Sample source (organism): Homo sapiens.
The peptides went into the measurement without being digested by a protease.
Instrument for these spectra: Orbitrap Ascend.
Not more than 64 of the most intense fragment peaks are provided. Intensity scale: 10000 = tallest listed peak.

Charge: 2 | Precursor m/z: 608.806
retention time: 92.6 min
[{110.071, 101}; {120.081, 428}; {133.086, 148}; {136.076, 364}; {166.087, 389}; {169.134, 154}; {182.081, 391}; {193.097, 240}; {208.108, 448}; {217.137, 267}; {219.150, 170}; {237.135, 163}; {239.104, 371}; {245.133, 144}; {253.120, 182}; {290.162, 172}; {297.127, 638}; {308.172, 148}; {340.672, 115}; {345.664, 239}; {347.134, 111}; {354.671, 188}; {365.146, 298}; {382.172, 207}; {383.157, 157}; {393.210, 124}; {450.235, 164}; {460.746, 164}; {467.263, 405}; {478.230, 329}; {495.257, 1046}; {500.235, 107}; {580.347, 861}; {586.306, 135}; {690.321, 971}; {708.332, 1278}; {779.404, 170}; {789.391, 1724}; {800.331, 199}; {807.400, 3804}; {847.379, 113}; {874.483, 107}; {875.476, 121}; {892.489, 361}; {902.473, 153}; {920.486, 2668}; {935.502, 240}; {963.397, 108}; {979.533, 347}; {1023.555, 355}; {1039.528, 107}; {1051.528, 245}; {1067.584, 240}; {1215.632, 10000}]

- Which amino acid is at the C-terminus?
  Phenylalanine (F).

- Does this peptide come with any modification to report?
  No, nothing to report.

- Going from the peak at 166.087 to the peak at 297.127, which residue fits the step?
  The spacing of 131.040 matches methionine (M), whose residue mass is 131.040.

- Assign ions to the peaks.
  166.09 [y_1 +F] | 297.13 [y_2 +M] | 237.14 [b_2 +HV] | 308.17 [b_3 +A] | 708.33 [b_7] | 354.67 [b_7(2+)] | 807.40 [b_8 +V] | 920.49 [b_9 +L] | 460.75 [b_9(2+)] | 1051.53 [b_10 +M] | 290.16 [b_3-18] | 690.32 [b_7-18] | 345.66 [b_7-18(2+)] | 789.39 [b_8-18] | 902.47 [b_9-18] | 779.40 [a_8] | 892.49 [a_9] | 217.14 [int(LM-28)] | 245.13 [int(LM)] | 500.24 [int(PSDTV)] | 110.07 [immonium H] | 120.08 [immonium F]

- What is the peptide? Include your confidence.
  {"HVAPSDTVLMF": "99%"}

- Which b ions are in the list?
  b2, b3, b7, b8, b9 and b10.

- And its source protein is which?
  RNA polymerase-associated protein CTR9 homolog (CTR9, Q6PD62), residues 745 to 755.

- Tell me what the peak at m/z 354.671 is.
  That's b_7(2+) at m/z 354.671, in other words the first 7 residues (HVAPSDT), charge 2+.